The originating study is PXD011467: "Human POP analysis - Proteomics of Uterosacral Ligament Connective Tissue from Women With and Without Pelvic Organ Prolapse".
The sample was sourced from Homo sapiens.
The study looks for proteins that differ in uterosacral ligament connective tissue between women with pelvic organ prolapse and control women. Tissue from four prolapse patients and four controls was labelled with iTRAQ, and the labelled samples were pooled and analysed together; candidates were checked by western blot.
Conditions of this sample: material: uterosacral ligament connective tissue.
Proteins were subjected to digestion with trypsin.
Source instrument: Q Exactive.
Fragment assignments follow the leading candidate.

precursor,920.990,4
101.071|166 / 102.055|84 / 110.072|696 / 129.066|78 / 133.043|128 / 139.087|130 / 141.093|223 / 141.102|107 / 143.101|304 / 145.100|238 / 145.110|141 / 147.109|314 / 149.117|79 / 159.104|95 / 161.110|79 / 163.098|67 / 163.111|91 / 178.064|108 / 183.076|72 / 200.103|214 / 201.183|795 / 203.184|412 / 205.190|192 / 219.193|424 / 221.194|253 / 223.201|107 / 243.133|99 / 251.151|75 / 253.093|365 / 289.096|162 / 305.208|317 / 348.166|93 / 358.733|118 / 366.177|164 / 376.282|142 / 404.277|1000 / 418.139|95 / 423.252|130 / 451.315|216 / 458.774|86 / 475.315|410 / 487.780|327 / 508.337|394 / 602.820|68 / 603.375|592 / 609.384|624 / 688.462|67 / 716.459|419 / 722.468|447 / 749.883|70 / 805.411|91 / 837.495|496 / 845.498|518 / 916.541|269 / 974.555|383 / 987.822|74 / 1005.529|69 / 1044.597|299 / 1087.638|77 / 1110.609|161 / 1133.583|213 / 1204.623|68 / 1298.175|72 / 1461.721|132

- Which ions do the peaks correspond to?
  451.315,y1
508.337,y2
609.384,y3
722.468,y4
837.495,y5
974.555,y6
487.780,y6²⁺
1087.638,y7
1110.609,y14²⁺
404.277,b1
475.315,b2
603.375,b3
716.459,b4
845.498,b5
916.541,b6
1044.597,b7
1204.623,b8
1461.721,b10
1133.583,b14²⁺
376.282,a1
688.462,a4
200.103,internal-AQ
243.133,internal-LE
251.151,internal-IH
253.093,internal-HD
289.096,internal-QC(+57.02)
366.177,internal-IHD
418.139,internal-C(+57.02)QE
805.411,internal-PC(+57.02)K(+304.21)D
1005.529,internal-PC(+57.02)K(+304.21)DTV
101.071,Q immonium
102.055,E immonium
110.072,H immonium
133.043,C(cam) immonium
305.208,cleaved tag

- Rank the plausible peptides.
  (+304.21)-VAQLEAQC(+57.02)QEPC(+57.02)K(+304.21)DTVQIHDITGK(+304.21)
Certainty: 99%

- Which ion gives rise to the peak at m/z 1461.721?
  The peak at m/z 1461.721 belongs to b10, i.e. the first 10 residues (VAQLEAQCQE), charge 1+.